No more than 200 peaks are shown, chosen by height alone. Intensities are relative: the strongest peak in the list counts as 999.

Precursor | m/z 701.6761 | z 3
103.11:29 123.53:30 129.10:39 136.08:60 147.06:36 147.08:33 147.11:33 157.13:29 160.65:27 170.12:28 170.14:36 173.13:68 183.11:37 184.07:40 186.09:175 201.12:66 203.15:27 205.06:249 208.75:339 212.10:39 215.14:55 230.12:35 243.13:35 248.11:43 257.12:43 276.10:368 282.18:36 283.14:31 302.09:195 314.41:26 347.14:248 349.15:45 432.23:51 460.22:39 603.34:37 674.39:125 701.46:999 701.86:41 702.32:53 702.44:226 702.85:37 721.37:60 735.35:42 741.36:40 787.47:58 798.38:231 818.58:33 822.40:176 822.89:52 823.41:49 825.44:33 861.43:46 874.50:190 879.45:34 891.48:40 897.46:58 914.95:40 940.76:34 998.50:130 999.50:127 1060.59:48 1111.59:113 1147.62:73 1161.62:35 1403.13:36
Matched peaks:
- 205.06: b2
- 212.10: b3-CH4SO
- 248.11: a3
- 276.10: b3
- 283.14: b4-CH4SO
- 347.14: b4
- 432.23: a5
- 460.22: b5
- 741.36: y6
- 798.38: y7
- 822.40: y16 2+
- 879.45: y8-H2O
- 897.46: y8
- 998.50: y9
- 999.50: y9 13C
- 1111.59: y10
Ranked matches: {"M(+15.99)GAAISSSDGVITVGHSDNLR": 0.90}
Mods: oxidation on M1 | Molecular formula: C85H143N27O33S | Share of listed intensity explained: 33% | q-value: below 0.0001 | From protein: UDP-N-acetylglucosamine 1-carboxyvinyltransferase (murA, A0A3S6QMN6) | Protein positions: 343-363 | Species: Liquorilactobacillus hordei | Order not shown by the fragments: M1-G2, S6-V11, H16-R21
Probably co-isolated: ANASSVSIAASNLAK (2+), giving y1 147.11, b2 186.09, b3 257.12, y7 674.39, y8 787.47, y9 874.50

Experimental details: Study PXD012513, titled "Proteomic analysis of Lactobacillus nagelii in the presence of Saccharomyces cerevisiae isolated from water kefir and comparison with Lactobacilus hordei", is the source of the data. Sample details: organism: Liquorilactobacillus hordei; strain: TMW 1.1822; material: whole culture cells; treatment: none (single culture); time: 10 hour; medium: water kefir medium. The proteins were cleaved with trypsin. Instrument: Q Exactive HF; fragmentation: HCD.